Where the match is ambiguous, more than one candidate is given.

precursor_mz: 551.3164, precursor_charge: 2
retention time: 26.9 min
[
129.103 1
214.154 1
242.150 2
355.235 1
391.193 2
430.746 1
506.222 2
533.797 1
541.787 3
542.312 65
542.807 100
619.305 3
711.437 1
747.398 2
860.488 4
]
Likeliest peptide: QLLKLDSER [firm]
Mods: none; Elemental formula: C47H84N14O16; Calculated monoisotopic mass: 1100.6190 Da; Share of listed intensity explained: 97%; Bonds covered: 5 of 8; Stretches of unproven order: Q1-L2, S7-R9
Annotated peaks: prec-NH3^2+ (542.807), prec-H2O^2+ (542.312), y(7) (860.488), y(5) (619.305), y(3) (391.193), y(6) (747.398), b(2) (242.150), y(4) (506.222), b(3) (355.235), b(6) (711.437), a(2) (214.154), y(7)^2+ (430.746)

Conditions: The sample: run type: standard. MS/MS fragmentation: HCD. The peptides are synthetic standards.